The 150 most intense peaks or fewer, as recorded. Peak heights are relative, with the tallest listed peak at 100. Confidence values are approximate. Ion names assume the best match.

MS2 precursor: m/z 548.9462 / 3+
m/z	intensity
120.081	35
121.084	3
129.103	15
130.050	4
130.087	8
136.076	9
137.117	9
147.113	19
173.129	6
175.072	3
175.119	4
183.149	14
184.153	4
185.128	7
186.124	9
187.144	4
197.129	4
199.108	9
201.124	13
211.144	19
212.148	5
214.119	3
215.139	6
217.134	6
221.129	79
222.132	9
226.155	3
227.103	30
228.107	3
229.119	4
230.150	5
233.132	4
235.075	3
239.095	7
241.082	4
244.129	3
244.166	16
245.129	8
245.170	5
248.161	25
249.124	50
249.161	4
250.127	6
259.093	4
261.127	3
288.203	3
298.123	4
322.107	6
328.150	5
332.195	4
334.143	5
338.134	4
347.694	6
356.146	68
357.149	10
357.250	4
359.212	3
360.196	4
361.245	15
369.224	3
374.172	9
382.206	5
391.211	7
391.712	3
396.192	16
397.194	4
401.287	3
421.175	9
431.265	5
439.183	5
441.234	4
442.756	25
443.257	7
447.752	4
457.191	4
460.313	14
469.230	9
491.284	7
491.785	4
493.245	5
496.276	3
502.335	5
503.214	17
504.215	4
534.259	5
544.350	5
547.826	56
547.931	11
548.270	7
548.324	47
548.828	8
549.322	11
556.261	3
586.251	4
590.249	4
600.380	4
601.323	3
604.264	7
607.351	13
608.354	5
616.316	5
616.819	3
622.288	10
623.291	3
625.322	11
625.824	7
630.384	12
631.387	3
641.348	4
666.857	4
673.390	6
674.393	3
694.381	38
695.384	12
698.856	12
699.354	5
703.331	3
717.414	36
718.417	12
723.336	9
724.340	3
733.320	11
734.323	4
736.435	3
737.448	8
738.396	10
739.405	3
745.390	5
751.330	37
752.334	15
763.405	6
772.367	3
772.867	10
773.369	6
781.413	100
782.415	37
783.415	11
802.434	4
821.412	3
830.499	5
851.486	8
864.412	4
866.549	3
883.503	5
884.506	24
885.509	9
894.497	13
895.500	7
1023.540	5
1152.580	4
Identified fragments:
147.11  y1+ +K
248.16  y2+ +T
361.25  y3+ +L
460.31  y4+ +V
607.35  y5+ +M(ox)
694.38  y6+ +S
347.69  y6++
781.41  y7+ +S
391.21  y7++
894.50  y8+ +I
447.75  y8++
1023.54  y9+ +E
1152.58  y10+ +E
625.32  y11++ +P
698.86  y12++ +F
249.12  b2+ +TF
396.19  b3+ +F
493.25  b4+ +P
622.29  b5+ +E
751.33  b6+ +E
864.41  b7+ +I
129.10  y1-H2O+
130.09  y1-NH3+
230.15  y2-H2O+
630.38  y6-CH4SO+
717.41  y7-CH4SO+
763.41  y7-H2O+
359.21  y7-CH4SO++
382.21  y7-H2O++
830.50  y8-CH4SO+
616.32  y11-H2O++
666.86  y12-CH4SO++
733.32  b6-H2O+
221.13  a2+
723.34  a6+
173.13  int. IS-CO
175.07  int. SS
187.14  int. LT-CO
197.13  int. LT-H2O
199.11  int. PE-CO
201.12  int. IS
215.14  int. LT
217.13  int. FP-CO
227.10  int. PE
235.08  int. SM(ox)
241.08  int. EE-H2O
245.13  int. FP
259.09  int. EE
322.11  int. SSM(ox)
334.14  int. SM(ox)V
338.13  int. PEE-H2O
356.15  int. PEE
360.20  int. M(ox)VL
374.17  int. FPE
421.18  int. SSM(ox)V
469.23  int. PEEI
503.21  int. FPEE
556.26  int. PEEIS
120.08  immonium F
121.08  immonium F 13C
222.13  a2+ 13C
228.11  int. PE 13C
250.13  b2+ 13C
357.15  int. PEE 13C
391.71  y7++ 13C
397.19  b3+ 13C
504.22  int. FPEE 13C
608.35  y5+ 13C
616.82  y11-H2O++ 13C
623.29  b5+ 13C
625.82  y11++ 13C
631.39  y6-CH4SO+ 13C
695.38  y6+ 13C
699.35  y12++ 13C
718.42  y7-CH4SO+ 13C
724.34  a6+ 13C
734.32  b6-H2O+ 13C
752.33  b6+ 13C
782.42  y7+ 13C
783.42  y7+ 13C2
895.50  y8+ 13C
Peptide candidates: {"TFFPEEISSM(ox)VLTK": "99%"}
PTMs: oxidation on M10; Molecular formula: C75H117N15O24S; Calculated monoisotopic mass: 1643.8117 Da; Precursor error: +3.1 ppm; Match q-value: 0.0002; Source protein: Heat shock 70 kDa protein cognate 4 (Hsc70-4, P11147); Observed mass: 1643.817 Da; Residues whose order the peaks leave open: T1-F2

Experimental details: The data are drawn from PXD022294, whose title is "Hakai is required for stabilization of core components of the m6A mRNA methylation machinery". The sample under study is from Drosophila melanogaster. Sample details: strain: S2R+; material: cells; silac mix: Hakai knockdown (heavy) vs lacZ control knockdown (light), forward. Proteins were subjected to digestion with trypsin. Spectra were recorded on Q Exactive Plus using HCD fragmentation.